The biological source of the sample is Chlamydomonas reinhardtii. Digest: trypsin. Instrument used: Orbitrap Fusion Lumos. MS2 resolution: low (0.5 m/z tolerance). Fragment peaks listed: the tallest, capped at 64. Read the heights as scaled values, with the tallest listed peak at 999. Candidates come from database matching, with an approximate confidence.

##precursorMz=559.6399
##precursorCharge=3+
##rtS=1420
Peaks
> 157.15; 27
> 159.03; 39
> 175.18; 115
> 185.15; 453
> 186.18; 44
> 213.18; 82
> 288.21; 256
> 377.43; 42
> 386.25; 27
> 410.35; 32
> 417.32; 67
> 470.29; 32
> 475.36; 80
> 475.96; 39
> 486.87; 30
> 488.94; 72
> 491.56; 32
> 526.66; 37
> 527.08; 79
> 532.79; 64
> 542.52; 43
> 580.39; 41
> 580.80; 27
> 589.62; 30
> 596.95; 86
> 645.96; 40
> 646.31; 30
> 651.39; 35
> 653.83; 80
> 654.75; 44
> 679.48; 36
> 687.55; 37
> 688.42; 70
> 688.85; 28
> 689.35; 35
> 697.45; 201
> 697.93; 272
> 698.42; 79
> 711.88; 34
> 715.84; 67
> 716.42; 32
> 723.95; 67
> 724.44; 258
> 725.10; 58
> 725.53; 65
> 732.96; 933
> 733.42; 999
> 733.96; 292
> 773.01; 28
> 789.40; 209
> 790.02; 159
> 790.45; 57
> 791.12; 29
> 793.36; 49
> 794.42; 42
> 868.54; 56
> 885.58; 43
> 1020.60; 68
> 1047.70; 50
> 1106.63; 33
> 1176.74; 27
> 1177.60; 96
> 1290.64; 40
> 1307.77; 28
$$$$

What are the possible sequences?
VIASNKDRNVYELR (high)

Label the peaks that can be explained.
  157.15 y1-18
  175.18 y1
  185.15 a2
  213.18 b2
  288.21 y2
  417.32 y3
  475.36 y7^2+
  532.79 y8^2+
  580.39 y4
  596.95 y9^2+
  653.83 y10^2+
  679.48 y5
  697.45 y11^2+
  732.96 y12^2+
  789.40 y13^2+
  793.36 y6

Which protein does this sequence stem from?
Large ribosomal subunit protein eL22 (CHLRE_07g357850v5, A8JI94), residues 101 to 114.

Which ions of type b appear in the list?
b2.

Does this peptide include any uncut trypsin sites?
2 left uncut: after K6 and R8.